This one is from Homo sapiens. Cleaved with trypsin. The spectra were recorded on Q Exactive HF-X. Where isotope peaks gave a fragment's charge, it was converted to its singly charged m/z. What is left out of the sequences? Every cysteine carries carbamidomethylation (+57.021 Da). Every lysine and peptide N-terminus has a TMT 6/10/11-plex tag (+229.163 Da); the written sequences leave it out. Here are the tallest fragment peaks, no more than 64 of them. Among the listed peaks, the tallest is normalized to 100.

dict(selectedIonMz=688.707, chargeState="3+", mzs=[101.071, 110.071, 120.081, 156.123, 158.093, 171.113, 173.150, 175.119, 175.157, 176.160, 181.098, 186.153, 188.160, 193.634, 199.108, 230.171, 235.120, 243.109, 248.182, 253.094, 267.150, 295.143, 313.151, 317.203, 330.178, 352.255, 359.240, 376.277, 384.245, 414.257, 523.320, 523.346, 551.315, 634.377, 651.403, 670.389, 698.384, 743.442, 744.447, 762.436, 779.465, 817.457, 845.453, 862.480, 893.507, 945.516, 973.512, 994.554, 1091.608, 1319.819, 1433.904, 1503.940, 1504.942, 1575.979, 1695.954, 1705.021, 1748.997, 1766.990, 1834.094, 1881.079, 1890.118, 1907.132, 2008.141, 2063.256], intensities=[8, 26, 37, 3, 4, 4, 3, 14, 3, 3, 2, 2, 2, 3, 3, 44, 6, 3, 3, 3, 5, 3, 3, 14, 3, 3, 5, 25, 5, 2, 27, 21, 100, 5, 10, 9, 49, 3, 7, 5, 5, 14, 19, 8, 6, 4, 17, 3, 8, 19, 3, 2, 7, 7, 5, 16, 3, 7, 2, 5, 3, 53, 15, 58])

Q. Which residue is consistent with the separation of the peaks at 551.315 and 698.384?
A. The spacing of 147.069 matches phenylalanine (F), whose residue mass is 147.068.

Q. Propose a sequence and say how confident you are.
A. SPHFFQPTNQQFK - 99%

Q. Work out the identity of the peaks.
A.
* 101.071 = immonium Q
* 110.071 = immonium H
* 120.081 = immonium F
* 171.113 = internal PT-CO
* 181.098 = internal PT-H2O
* 199.108 = internal PT
* 230.171 = intact tag
* 235.120 = internal PH
* 243.109 = internal NQ
* 267.150 = internal FF-CO
* 295.143 = internal FF
* 313.151 = internal PTN
* 317.203 = b1
* 376.277 = y1
* 414.257 = b2
* 523.320 = a3
* 523.346 = y2
* 551.315 = b3
* 634.377 = y3-NH3
* 651.403 = y3
* 670.389 = a4
* 698.384 = b4
* 762.436 = y4-NH3
* 779.465 = y4
* 817.457 = a5
* 845.453 = b5
* 893.507 = y5
* 945.516 = a6
* 973.512 = b6
* 994.554 = y6
* 1091.608 = y7

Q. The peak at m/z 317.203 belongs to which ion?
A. Peak at m/z 317.203, assigned b1: the first residue (S), charge 1+.